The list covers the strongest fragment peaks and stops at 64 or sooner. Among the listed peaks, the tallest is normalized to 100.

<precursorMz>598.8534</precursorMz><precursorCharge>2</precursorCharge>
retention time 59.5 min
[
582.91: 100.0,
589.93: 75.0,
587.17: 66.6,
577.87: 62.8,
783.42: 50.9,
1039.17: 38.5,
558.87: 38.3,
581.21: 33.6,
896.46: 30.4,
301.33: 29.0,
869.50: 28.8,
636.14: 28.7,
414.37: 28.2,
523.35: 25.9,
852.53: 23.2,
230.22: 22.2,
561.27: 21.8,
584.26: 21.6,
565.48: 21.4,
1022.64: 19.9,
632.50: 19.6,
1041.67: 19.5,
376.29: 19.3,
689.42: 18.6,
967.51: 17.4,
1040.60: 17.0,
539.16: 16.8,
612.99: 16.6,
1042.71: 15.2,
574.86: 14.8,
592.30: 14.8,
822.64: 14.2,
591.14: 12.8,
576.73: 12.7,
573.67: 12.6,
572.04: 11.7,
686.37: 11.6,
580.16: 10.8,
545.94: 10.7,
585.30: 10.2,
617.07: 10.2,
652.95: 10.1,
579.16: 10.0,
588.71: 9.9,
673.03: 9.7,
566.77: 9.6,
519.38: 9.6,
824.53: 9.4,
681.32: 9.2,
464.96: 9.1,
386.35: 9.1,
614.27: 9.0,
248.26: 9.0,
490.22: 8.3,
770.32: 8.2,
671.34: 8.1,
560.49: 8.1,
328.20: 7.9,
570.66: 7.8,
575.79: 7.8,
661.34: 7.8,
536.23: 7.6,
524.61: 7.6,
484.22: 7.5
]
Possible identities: {"(tmt)-AIFAGYK(ac)R": "99%"}
Mods: a TMT 6/10/11-plex tag on the N-terminus and acetylation on K7 | Formula: C54[13C]4H90N13[15N]O13 | Theoretical neutral mass: 1195.6916 Da | Explained intensity: 29% | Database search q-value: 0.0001 | From protein: Large ribosomal subunit protein eL33 (RPL35A, P18077) | Organism: Homo sapiens | Stretches of unproven order: none
Fragment assignments:
| m/z | ion |
|---|---|
| 589.93 | p-H2O++ |
| 783.42 | y6 |
| 896.46 | y7 |
| 301.33 | b1 |
| 414.37 | b2 |
| 852.53 | b6 |
| 561.27 | b3 |
| 565.48 | y4 |
| 1022.64 | b7 |
| 632.50 | b4 |
| 689.42 | b5 |
| 386.35 | a2 |
| 490.22 | y3-H2O |
| 328.20 | y2-NH3 |
| 661.34 | a5 |

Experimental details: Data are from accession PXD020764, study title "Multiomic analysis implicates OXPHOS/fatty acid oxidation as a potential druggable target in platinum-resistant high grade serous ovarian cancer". The sample material stems from Homo sapiens. Recorded for this sample: material: cells; health: high grade serous ovarian cancer; extract: acetyl-lysine peptide enrichment (acetylome); multiplexed conditions: cell line pairs (platinum-sensitive and resistant), carboplatin 8 h, 24 h or vehicle, plus bridge channel. Proteins were proteolysed with trypsin. Mass spectrometer: Orbitrap Fusion. Fragmentation method: CID. Fragments were measured at unit resolution, so match them within 0.5 m/z.